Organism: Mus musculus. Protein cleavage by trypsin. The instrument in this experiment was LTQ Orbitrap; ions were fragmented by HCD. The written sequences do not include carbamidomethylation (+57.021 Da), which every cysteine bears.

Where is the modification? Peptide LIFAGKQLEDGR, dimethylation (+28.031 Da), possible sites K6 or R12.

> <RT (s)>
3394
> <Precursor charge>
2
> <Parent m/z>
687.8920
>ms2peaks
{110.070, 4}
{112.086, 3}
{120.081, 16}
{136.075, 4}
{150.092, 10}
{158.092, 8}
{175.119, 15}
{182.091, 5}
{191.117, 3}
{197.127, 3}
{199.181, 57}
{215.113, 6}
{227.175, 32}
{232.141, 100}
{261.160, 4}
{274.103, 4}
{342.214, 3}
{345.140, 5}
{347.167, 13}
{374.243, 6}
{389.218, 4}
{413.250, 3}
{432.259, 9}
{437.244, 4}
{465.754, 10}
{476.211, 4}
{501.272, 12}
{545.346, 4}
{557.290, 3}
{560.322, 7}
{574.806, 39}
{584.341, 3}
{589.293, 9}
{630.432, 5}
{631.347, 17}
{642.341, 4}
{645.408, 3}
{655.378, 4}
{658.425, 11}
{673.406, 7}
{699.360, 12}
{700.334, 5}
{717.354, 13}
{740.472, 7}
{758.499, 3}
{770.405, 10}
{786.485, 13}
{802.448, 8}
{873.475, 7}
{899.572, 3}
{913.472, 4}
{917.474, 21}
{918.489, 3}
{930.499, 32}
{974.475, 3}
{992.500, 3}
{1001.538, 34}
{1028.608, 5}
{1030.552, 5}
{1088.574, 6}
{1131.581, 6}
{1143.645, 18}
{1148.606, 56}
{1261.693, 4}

Localization to K6 is in line with y1 at 175.119, y2 at 232.141 and b10 at 1143.645; localization to R12 is not. Localized to K6: LIFAGK[Dimethyl]QLEDGR.

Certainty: 90%
Labelled peaks: 232.14 is y2; 199.18 is a2; 1148.61 is y10; 574.81 is y10^2; 1001.54 is y9; 930.50 is y8; 227.18 is b2; 1143.65 is b10; 631.35 is y11^2; 120.08 is imm(F); 175.12 is y1; 347.17 is y3; 717.35 is y6; 786.49 is b7; 501.27 is y9^2; 658.43 is b6; 465.75 is y8^2; 432.26 is int(FAGK[Dimethyl]); 589.29 is y5; 158.09 is y1-17; 873.48 is y7; 374.24 is b3; 1131.58 is y10-17; 215.11 is y2-17; 1028.61 is b9; 630.43 is a6; 476.21 is y4; 1261.69 is y11; 261.16 is int(IF); 389.22 is int(IFAG); 913.47 is y8-17; 437.24 is y7^2; 899.57 is b8; 413.25 is int(AGK[Dimethyl]Q); 342.21 is int(GK[Dimethyl]Q); 112.09 is imm(R-17)